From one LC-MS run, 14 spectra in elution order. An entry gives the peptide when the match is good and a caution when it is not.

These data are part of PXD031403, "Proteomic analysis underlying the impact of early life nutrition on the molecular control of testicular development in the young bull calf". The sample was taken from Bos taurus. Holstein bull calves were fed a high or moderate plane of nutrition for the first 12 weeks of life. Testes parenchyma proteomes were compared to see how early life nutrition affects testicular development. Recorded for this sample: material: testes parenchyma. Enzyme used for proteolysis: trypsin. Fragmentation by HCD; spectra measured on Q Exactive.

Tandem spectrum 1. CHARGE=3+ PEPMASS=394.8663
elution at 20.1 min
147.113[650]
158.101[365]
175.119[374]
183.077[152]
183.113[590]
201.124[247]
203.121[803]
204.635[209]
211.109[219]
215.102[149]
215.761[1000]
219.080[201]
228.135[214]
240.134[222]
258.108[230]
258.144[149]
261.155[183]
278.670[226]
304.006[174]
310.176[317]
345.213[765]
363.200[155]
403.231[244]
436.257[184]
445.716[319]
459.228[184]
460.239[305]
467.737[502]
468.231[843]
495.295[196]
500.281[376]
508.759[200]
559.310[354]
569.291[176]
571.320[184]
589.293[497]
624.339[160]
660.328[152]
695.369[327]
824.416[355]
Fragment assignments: y1 +K (147.113) | y2 +Y (310.176) | y3 +K[Carbamidomethyl] (495.295) | y4 +E (624.339) | y5 +A (695.369) | y6 +E (824.416) | y7-H2O²⁺ (467.737) | y7-NH3²⁺ (468.231) | a2 (203.121)
Peptide matches: {"MVQEAEK[Carbamidomethyl]YK": 0.75}

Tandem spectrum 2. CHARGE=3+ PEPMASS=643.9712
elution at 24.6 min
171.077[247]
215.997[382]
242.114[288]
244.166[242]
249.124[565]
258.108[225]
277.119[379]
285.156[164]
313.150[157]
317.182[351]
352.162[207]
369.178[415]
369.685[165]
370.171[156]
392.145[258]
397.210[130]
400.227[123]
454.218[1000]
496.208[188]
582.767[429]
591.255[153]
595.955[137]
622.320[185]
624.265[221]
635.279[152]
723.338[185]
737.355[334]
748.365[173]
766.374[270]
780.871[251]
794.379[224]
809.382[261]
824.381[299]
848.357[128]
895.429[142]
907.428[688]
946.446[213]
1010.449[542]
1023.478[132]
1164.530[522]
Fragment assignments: y3 +P[Oxidation]GK (317.182) | y7 (737.355) | y7²⁺ (369.178) | y8 +G (794.379) | y9 +P[Oxidation] (907.428) | y9²⁺ (454.218) | y12 +P[Oxidation]GS (1164.530) | y12²⁺ (582.767) | y16²⁺ (780.871) | y17²⁺ +G (809.382) | y19³⁺ +PA (595.955) | b3 +SGP (242.114) | b4 +A (313.150) | b5 +G (370.171) | b9 (766.374) | b12 +P[Oxidation]GS (1023.478) | y15-H2O²⁺ (723.338) | b5-H2O (352.162) | b8-H2O (635.279) | b9-H2O (748.365) | a4 (285.156) | int P[Oxidation]G (171.077) | int P[Oxidation]GS (258.108) | int PEGL (397.210) | int P[Oxidation]GP[Oxidation]P[Oxidation]GH (591.255)
Peptide matches: {"SGPAGPEGLP[Oxidation]GSP[Oxidation]GP[Oxidation]P[Oxidation]GHP[Oxidation]GK": 0.35}

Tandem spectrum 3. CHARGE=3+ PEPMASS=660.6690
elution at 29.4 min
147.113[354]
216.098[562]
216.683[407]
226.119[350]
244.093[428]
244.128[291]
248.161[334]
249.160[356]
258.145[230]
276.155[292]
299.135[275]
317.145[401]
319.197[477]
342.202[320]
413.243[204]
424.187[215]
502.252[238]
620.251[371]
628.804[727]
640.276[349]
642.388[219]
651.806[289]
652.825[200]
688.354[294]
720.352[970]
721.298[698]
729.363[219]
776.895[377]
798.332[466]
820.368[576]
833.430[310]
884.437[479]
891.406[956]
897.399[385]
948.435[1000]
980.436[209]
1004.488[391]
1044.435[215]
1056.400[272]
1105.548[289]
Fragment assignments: y1 +K (147.113) | y2 +E (276.155) | y4 +PE (502.252) | y14²⁺ (720.352) | y15²⁺ +L (776.895) | y16²⁺ +L (833.430) | b3 +ADG (244.093) | y2-H2O (258.145) | y14-CH4SO²⁺ (688.354) | a3 (216.098)
Peptide matches: {"ADGALLP[Oxidation]GHAVGAM[Oxidation]GKPEEK": 0.40}

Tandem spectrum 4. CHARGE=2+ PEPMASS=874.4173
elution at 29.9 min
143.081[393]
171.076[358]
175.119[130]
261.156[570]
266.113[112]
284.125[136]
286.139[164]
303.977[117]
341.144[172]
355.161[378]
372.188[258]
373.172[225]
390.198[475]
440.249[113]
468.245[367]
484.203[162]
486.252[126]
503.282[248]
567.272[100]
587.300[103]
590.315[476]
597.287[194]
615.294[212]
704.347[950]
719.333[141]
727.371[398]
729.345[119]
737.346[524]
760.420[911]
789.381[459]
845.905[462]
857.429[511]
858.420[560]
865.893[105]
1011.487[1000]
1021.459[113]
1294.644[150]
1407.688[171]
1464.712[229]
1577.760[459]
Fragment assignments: y1 +R (175.119) | y7 (727.371) | y10 +P[Oxidation]GN (1011.487) | y13 +P[Oxidation]GL (1294.644) | y14 +P[Oxidation] (1407.688) | y14²⁺ (704.347) | y15 +G (1464.712) | y16 +P[Oxidation] (1577.760) | y16²⁺ (789.381) | y17²⁺ +P[Oxidation] (845.905) | b2 +GP[Oxidation] (171.076) | b3 +P[Oxidation] (284.125) | b4 +G (341.144) | b8 (737.346) | b11 +P[Oxidation]GN (1021.459) | b3-H2O (266.113) | b8-H2O (719.333) | a2 (143.081) | p-NH3²⁺ (865.893) | int VGE (286.139)
Peptide matches: {"GP[Oxidation]P[Oxidation]GP[Oxidation]P[Oxidation]GLP[Oxidation]GNP[Oxidation]GPVGER": 0.35}

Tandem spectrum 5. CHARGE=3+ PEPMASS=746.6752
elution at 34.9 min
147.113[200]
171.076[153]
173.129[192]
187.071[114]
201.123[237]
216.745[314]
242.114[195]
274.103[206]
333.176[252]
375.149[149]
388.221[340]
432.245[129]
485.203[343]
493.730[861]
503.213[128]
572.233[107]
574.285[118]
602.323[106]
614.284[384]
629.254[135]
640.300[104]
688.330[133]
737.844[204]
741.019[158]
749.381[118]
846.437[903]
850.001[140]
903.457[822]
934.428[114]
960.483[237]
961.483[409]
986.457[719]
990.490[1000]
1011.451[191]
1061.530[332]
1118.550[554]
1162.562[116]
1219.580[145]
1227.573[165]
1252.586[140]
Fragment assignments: y1 +K (147.113) | y4 +P[Oxidation]GA (388.221) | y6 +GE (574.285) | y7 +N (688.330) | y10 +P[Oxidation]GQ (986.457) | y10²⁺ (493.730) | y13 +P[Oxidation]GA (1227.573) | y13²⁺ (614.284) | b2 +GE (187.071) | b11 (1011.451) | y2-NH3 (201.123) | int P[Oxidation]GA (242.114)
Peptide matches: {"GEQGPP[Oxidation]GPAGFP[Oxidation]GAP[Oxidation]GQNGEP[Oxidation]GAK": 0.30}

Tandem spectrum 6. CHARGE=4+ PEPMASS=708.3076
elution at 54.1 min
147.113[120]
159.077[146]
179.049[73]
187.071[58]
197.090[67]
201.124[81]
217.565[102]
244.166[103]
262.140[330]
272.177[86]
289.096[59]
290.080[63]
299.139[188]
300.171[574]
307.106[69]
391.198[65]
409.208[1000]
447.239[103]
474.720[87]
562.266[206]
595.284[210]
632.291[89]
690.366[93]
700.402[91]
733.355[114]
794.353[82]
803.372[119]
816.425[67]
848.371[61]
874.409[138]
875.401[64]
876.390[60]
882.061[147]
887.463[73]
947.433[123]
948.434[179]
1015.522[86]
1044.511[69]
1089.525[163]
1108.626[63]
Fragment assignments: y1 +K (147.113) | y16²⁺ (947.433) | y21³⁺ (848.371) | y22³⁺ +T (882.061) | b2 +N[Deamidated]A (187.071) | a2 (159.077)
Peptide matches: {"N[Deamidated]ATYGHYEPGEEFHDVEDAETYKK": 0.45}

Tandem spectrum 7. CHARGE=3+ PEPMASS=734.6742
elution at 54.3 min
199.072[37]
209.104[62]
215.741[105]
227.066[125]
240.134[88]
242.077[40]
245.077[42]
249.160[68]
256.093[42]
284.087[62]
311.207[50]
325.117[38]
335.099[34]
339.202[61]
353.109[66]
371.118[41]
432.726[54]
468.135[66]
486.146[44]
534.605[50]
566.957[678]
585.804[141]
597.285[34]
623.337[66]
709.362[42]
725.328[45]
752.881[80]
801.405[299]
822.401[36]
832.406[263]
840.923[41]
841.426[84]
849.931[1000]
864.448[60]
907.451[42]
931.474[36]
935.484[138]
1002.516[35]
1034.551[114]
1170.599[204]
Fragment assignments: y12²⁺ (623.337) | y14²⁺ +GD (709.362) | y15²⁺ +S (752.881) | y16²⁺ +P (801.405) | y17²⁺ +P (849.931) | y18²⁺ +D (907.451) | b2 +ED (245.077) | y17-H2O²⁺ (840.923) | y17-NH3²⁺ (841.426) | b2-H2O (227.066) | b3-H2O (284.087) | b4-H2O (371.118) | b5-H2O (486.146)
Peptide matches: {"EDGSDPPSGDFLTEGGGVRGPR": 0.90}
Monoisotopic mass: 2200.9985 Da; Precursor error: +1.0 ppm; Matched intensity: 43%; Cleavages seen: 7 of 21; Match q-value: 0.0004; Protein: Fibrinogen alpha chain (FGA, P02672)

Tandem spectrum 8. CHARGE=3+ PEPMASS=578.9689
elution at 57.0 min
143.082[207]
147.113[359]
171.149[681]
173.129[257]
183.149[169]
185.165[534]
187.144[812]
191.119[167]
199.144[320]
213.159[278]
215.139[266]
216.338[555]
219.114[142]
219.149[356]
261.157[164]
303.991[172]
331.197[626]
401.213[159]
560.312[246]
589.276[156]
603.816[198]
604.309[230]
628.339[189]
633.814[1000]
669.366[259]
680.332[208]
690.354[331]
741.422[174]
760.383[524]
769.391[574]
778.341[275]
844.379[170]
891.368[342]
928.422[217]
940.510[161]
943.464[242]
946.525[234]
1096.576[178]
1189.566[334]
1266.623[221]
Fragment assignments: y1 +K (147.113) | y3 +PS (331.197) | y12²⁺ (760.383) | b2 +TI (215.139) | a2 (187.144)
Peptide matches: {"TIFEYHRVELDPSK via the M+1 peak": 0.30}

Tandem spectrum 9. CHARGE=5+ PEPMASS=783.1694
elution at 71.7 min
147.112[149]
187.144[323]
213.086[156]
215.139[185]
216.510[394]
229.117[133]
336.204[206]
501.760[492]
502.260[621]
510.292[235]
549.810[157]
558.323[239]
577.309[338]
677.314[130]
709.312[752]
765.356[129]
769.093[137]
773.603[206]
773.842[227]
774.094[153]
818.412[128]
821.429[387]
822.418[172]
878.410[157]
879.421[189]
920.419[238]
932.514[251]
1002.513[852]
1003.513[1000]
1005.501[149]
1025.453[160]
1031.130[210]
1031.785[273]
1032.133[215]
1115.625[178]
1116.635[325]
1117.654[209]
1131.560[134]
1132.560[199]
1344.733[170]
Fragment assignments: y16²⁺ (879.421) | y19³⁺ +TGN (677.314) | b3 +VHV (336.204) | b6 +PSG (577.309) | b8 +PF (821.429)
Peptide matches: {"VHVPSGPFPDTESLTTSETGNSDISRHESLGSPMGER via the M+1 peak": 0.50}

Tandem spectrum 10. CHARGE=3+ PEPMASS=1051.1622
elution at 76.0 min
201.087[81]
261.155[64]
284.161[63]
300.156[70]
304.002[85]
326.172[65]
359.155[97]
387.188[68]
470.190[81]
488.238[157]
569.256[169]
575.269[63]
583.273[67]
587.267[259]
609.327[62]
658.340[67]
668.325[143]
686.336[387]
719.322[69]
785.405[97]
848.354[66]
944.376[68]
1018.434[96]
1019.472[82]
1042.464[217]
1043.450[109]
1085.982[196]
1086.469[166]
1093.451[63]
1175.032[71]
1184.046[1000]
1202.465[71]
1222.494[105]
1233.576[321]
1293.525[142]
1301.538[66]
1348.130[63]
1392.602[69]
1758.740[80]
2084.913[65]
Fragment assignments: none made
Peptide matches: unassigned

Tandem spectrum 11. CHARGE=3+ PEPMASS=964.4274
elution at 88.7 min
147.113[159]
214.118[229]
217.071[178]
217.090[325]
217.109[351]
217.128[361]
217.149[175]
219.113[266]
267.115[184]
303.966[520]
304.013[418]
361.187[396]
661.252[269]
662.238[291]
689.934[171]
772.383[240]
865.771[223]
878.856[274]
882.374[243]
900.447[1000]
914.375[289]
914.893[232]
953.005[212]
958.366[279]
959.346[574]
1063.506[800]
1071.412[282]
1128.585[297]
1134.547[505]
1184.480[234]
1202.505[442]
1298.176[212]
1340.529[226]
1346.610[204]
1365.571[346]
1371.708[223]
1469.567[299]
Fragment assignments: y1 +K (147.113) | y6 (772.383) | y8 +GA (900.447) | y9 +Y (1063.506) | y10 +A (1134.547) | b11 (1202.505) | b12 +Y (1365.571) | b10-H2O (1071.412)
Peptide matches: {"TPYTM[Oxidation]GYGDSLYYNNAYGALDAYYK via the M+1 peak": 0.70, "TP[Oxidation]YTMGYGDSLYYNNAYGALDAYYK via the M+1 peak": 0.20}
These differ only in where the modification sits.
Protein: RNA-binding protein 4 (RBM4, Q3MHX3)

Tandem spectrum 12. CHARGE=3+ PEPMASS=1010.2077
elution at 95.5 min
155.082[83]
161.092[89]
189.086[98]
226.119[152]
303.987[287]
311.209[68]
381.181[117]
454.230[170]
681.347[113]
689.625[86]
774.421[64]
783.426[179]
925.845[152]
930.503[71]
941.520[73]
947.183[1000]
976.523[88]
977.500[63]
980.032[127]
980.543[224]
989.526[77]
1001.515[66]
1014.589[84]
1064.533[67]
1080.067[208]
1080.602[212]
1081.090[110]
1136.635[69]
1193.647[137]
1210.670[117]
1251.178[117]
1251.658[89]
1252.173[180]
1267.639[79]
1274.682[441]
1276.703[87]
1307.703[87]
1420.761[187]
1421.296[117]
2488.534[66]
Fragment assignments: y3 +SM[Oxidation]K (381.181) | y9 (1064.533) | y11 +PL (1274.682) | y17²⁺ (930.503) | y18²⁺ +V (980.032) | y21²⁺ +ITV (1136.635) | y22²⁺ +N (1193.647) | y23²⁺ +D (1251.178) | y24²⁺ +L (1307.703) | y27³⁺ +PGA (947.183) | b2 +TS (189.086) | b13-H2O (1251.658) | a2 (161.092) | int PGA (226.119) | int PGALD (454.230)
Peptide matches: {"TSPGALDNITVVTADGKLPLNQISQISM[Oxidation]K via the M+1 peak": 0.90}
Monoisotopic mass: 3026.5958 Da; Matched intensity: 48%; Cleavages seen: 10 of 28; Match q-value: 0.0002; Protein: Ribosome-recycling factor, mitochondrial (MRRF, Q0VCQ4)

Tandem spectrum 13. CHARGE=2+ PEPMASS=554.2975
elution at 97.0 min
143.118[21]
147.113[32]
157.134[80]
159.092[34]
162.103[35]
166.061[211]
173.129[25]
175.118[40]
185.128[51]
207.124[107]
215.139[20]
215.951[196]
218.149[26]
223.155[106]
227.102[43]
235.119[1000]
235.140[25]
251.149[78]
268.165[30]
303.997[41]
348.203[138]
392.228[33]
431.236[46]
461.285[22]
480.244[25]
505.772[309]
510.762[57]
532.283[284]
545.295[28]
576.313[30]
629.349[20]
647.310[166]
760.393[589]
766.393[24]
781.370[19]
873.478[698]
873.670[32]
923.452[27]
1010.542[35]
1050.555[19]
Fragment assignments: y1 +R (175.118) | y5 (431.236) | y6 +T (532.283) | y7 +D (647.310) | y8 +L (760.393) | y9 +I (873.478) | y10 +H (1010.542) | y10²⁺ (505.772) | b2 +PH (235.119) | b3 +I (348.203) | b4 +L (461.285) | b5 +D (576.313) | a2 (207.124) | p-H2O²⁺ (545.295) | int HI-CO (223.155) | int HI (251.149)
Peptide matches: {"PHILDTGAAGR": 0.99}
Monoisotopic mass: 1106.5833 Da; Precursor error: -2.5 ppm; Matched intensity: 77%; Cleavages seen: 7 of 10; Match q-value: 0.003

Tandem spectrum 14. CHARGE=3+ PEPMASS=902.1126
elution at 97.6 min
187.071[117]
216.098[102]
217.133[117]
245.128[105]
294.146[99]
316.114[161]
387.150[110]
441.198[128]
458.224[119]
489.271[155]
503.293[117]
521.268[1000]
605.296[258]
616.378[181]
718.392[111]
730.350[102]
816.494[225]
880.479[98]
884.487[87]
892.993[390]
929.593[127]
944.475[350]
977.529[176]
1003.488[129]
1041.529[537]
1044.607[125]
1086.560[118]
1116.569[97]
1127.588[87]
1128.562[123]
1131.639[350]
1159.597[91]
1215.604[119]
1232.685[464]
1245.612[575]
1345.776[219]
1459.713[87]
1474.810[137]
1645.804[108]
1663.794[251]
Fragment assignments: y2 +M[Oxidation]K (294.146) | y5 +PDV (605.296) | y8 +PEL (944.475) | y9 +P (1041.529) | y9²⁺ (521.268) | y10 +S (1128.562) | y11 +S (1215.604) | y13 +PF (1459.713) | y20²⁺ (1159.597) | b2 +AD (187.071) | b3 +E (316.114) | b4 +A (387.150) | b9 (1003.488) | b10 +I (1116.569) | b11 +E (1245.612) | b15 (1663.794) | y8-CH4SO (880.479) | y9-CH4SO (977.529) | y9-CH4SO²⁺ (489.271) | y20-CH4SO²⁺ (1127.588) | int PF-CO (217.133) | int PF (245.128)
Peptide matches: {"ADEAFEALRIEPFSSPPELPDVM[Oxidation]K": 0.95}
Monoisotopic mass: 2703.3102 Da; Precursor error: +2.1 ppm; Matched intensity: 60%; Cleavages seen: 12 of 23; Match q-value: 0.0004